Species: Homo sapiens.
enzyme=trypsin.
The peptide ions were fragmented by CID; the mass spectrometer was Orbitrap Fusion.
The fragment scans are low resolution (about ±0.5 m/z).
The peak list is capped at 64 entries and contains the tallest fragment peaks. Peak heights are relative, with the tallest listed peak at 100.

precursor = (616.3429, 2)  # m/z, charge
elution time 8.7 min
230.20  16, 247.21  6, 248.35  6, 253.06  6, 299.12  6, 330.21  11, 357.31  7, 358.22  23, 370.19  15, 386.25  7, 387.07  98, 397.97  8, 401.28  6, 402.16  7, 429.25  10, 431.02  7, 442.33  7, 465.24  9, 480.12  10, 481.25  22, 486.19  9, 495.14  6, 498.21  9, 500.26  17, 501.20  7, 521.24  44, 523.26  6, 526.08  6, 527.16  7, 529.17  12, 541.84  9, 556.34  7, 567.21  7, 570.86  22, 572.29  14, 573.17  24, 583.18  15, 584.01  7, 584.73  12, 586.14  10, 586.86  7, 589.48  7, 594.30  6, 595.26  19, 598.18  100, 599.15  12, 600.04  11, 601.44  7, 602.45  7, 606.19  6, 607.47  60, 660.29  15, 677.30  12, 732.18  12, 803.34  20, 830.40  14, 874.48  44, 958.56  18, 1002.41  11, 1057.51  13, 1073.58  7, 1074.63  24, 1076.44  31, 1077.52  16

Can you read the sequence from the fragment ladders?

Neutral mass 1230.671 Da (precursor m/z 616.3429, 2+).

With water plus a proton (19.018) as the starting point, the y ladder from the C-terminus reads:
y? 402.16: +383.14 = a gap, left open
y? 572.29: +170.13 = tentatively A + V, or G + L/I, order unknown
y? 803.34: +231.05 = tentatively A + C(+57.02), order unknown
y? 874.48: +71.14 = A
Mass difference, last y ion to MH+: 357.20 = Q with the terminal +229.16

b ions in order from the N-terminus, measured from a proton (1.007):
b1 358.22: +357.21 = Q with the terminal +229.16
b2 429.25: +71.03 = A
b3 500.26: +71.01 = A
b4 660.29: +160.03 = C(+57.02)
b? 830.40: +170.11 = tentatively A + V, or G + L/I, order unknown
b? 958.56: +128.16 = Q
b? 1057.51: +98.95 = V
Between the last b ion and the whole peptide (MH+ - H2O): 156.16 = R

These steps get as far as (+229.16)-QAAC(+57.02){170.11}QVR, leaving the gaps open.

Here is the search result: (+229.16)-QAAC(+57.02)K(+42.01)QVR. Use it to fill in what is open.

170.11 = K(+42.01) (calculated 170.106)
Whole peptide: calculated 1230.671 Da, measured 1230.671.

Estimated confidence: high, 99%
Annotated peaks: {"607.47": "prec-H2O²⁺", "874.48": "y7", "358.22": "b1", "803.34": "y6", "958.56": "b6", "500.26": "b3", "660.29": "b4", "830.40": "b5", "572.29": "y4", "1057.51": "b7", "330.21": "a1", "429.25": "b2", "501.20": "b3 iso1", "402.16": "y3", "401.28": "a2"}